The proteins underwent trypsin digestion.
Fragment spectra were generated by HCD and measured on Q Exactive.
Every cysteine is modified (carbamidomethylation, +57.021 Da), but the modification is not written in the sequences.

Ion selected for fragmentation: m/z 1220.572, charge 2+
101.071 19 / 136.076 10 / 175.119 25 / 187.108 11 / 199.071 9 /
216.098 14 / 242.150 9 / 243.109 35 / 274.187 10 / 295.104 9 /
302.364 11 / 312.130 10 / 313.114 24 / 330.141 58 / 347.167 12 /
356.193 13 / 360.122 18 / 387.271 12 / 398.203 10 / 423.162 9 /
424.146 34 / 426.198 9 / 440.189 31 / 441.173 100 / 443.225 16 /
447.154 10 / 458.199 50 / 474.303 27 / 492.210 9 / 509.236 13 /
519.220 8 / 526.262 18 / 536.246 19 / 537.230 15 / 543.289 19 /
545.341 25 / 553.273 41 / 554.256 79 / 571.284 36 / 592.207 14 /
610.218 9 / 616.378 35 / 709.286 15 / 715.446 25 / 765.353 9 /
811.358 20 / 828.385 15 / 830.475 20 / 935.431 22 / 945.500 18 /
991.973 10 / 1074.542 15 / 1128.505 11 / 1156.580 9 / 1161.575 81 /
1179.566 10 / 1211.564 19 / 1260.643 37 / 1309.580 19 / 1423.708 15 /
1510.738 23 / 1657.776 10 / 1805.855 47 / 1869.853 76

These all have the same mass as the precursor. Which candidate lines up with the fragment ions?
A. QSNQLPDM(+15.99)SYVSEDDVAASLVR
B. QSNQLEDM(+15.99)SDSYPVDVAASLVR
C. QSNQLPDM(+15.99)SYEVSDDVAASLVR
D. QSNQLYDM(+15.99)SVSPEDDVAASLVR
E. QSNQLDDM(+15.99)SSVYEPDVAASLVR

Choose A, QSNQLPDM(+15.99)SYVSEDDVAASLVR. b and y ions matched: 22 for A, 15 for B, 20 for C, 17 for D and 15 for E.

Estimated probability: 0.99
Peak assignments:
- 101.07: a1
- 136.08: Y immonium
- 175.12: y1
- 187.11: internal VS
- 199.07: b2-NH3
- 216.10: b2
- 242.15: internal QL
- 243.11: internal NQ
- 274.19: y2
- 312.13: b3-H2O
- 313.11: b3-NH3
- 330.14: b3
- 356.19: internal NQL
- 360.12: internal PDM(+15.99)
- 387.27: y3
- 440.19: b4-H2O
- 441.17: b4-NH3
- 443.23: internal SNQL
- 447.15: internal PDM(+15.99)S
- 458.20: b4
- 474.30: y4
- 543.29: a5
- 545.34: y5
- 553.27: b5-H2O
- 554.26: b5-NH3
- 571.28: b5
- 610.22: internal PDM(+15.99)SY
- 616.38: y6
- 709.29: internal PDM(+15.99)SYV
- 715.45: y7
- 765.35: b7-H2O
- 830.48: y8
- 935.43: y17²⁺
- 945.50: y9
- 991.97: y18²⁺
- 1074.54: y10
- 1161.58: y11
- 1211.56: prec-H2O²⁺
- 1260.64: y12
- 1423.71: y13
- 1510.74: y14
- 1657.78: y15
- 1805.86: y17-CH4SO
- 1869.85: y17